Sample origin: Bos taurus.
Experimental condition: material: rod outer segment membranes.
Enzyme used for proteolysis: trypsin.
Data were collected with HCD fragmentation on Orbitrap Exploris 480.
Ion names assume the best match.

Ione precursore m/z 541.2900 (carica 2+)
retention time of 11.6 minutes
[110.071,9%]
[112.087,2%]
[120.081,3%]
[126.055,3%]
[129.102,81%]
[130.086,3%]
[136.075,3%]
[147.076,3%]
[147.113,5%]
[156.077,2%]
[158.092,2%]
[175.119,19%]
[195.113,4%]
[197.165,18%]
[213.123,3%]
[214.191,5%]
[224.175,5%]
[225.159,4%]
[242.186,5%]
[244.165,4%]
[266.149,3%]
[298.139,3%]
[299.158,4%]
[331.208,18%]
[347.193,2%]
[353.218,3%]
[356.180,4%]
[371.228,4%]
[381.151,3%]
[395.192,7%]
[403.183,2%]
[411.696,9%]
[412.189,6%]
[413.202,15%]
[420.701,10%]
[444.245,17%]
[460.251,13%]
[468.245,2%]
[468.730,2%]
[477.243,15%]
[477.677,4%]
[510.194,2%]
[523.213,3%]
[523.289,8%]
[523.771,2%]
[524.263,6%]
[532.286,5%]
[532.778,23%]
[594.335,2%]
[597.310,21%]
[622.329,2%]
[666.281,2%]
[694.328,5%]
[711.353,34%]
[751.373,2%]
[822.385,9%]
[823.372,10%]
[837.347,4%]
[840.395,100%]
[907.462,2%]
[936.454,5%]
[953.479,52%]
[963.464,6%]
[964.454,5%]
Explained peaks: 175.119 [y1], 331.208 [y3], 460.251 [y4], 597.310 [y5], 299.158 [y5^2], 711.353 [y6], 356.180 [y6^2], 840.395 [y7], 420.701 [y7^2], 953.479 [y8], 477.243 [y8^2], 242.186 [b2], 371.228 [b3], 622.329 [b5], 751.373 [b6], 907.462 [b8], 158.092 [y1-NH3], 694.328 [y6-NH3], 822.385 [y7-H2O], 823.372 [y7-NH3], 411.696 [y7-H2O^2], 412.189 [y7-NH3^2], 936.454 [y8-NH3], 468.730 [y8-NH3^2], 224.175 [b2-H2O], 225.159 [b2-NH3], 353.218 [b3-H2O], 468.245 [b4-NH3], 214.191 [a2], 594.335 [a5], 532.286 [precursor-H2O^2], 532.778 [precursor-NH3^2], 381.151 [int(ENH)], 510.194 [int(ENHE)], 110.071 [immonium H], 112.087 [immonium R-NH3]
Putative peptide: KIENHEGVR
Confidence: confident, 99%
Modified residues: none | Precursor mass error: -2.0 ppm | Intensity explained: 66% | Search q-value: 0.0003 | Termini: one end was not made by the enzyme | Order not fixed by the main ion series: G7-V8